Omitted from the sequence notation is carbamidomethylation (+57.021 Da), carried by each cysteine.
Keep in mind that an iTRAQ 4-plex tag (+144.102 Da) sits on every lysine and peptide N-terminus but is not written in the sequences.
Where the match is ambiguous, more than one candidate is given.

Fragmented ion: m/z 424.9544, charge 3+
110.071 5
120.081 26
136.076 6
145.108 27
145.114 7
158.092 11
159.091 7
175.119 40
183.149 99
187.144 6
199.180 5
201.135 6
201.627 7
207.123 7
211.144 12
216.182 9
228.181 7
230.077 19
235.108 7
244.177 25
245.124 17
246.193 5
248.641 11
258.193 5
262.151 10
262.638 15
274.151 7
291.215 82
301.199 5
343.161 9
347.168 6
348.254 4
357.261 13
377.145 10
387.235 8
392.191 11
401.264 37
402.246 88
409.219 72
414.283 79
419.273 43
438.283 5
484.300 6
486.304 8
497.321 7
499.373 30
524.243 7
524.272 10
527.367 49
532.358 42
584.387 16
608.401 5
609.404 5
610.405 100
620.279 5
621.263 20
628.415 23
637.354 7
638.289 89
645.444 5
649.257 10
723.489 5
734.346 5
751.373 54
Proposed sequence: VLGLTLLQK (very strong)
Formula: C54[13C]6H109N13[15N]2O14 | Calculated mass: 1271.8420 Da | Precursor mass error: -0.5 ppm | Share of listed intensity explained: 48% | Backbone bonds with an ion: 8 of 8 | Protein match: Lactoylglutathione lyase (Glo1, Q9CPU0) | Residues: 52-60 | Taxon: Mus musculus | Precursor neutral mass: 1271.841 Da
Explained peaks:
y1+: 291.215
y2+: 419.273
y3+: 532.358
y4+: 645.444
b1+: 244.177
b2+: 357.261
b3+: 414.283
b4+: 527.367
b5+: 628.415
y2-H2O+: 401.264
y2-NH3+: 402.246
y2-NH3++: 201.627
b5-H2O+: 610.405
b6-H2O+: 723.489
a1+: 216.182
a4+: 499.373
cleaved tag: 145.108

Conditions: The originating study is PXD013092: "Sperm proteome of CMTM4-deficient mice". organism=Mus musculus. Sample details: material: sperm; itraq mix: Cmtm4 knockout and wild type. Digestion enzyme: trypsin. What were the spectra measured on? Q Exactive.